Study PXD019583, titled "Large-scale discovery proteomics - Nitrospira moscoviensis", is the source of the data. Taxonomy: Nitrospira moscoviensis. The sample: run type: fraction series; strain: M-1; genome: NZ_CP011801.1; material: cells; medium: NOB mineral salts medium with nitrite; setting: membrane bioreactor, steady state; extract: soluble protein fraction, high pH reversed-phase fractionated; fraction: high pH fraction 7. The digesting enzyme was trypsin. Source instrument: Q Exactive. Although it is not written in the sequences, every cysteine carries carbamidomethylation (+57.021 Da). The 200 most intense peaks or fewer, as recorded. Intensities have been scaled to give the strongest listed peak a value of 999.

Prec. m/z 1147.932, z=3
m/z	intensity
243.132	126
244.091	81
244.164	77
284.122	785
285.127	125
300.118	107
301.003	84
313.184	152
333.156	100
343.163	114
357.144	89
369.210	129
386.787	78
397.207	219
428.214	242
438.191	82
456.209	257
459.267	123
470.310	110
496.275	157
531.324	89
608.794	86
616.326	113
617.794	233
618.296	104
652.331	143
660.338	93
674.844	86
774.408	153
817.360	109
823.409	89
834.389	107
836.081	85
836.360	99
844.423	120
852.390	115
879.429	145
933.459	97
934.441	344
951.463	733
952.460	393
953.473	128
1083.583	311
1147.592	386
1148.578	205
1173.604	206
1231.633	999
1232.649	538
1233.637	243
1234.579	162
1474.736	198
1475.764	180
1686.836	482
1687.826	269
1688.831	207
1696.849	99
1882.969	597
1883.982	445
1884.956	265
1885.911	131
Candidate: QLAHESWVPADIVIPVPDSGVPAALGYAEGGGIR [0.90]
PTMs: none
Calculated monoisotopic mass: 3440.7729 Da
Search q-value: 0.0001
Protein match: Amidophosphoribosyltransferase (purF, A0A0K2GAX0)
Location: 281-314
Measured neutral mass: 3440.774 Da
Residues the ladder does not order: Q1-A3, H4-W7, P9-D11, I12-I14, P15-V16, P17-D18, S19-V21, P22-L25, G26-E29, G30-R34
Assigned peaks: [(1231.633, "y13"), (284.122, "int(PAD)"), (951.463, "b8"), (1882.969, "y20"), (1686.836, "y18"), (1883.982, "y20 M+1"), (952.460, "b8 M+1"), (934.441, "b8-NH3"), (1687.826, "y18 M+1"), (456.209, "int(PDSGV)"), (617.794, "b11++"), (397.207, "int(PADI)"), (1688.831, "y18 M+2"), (1474.736, "y16"), (1234.579, "b11"), (496.275, "int(PADIV)"), (313.184, "b3"), (879.429, "y9"), (285.127, "int(PAD) M+1"), (459.267, "y5"), (852.390, "b7"), (616.326, "y13++"), (300.118, "int(PDS)"), (834.389, "b7-H2O"), (618.296, "b11++ M+1"), (933.459, "b8-H2O"), (608.794, "b11-H2O++"), (244.091, "int(EGG)")]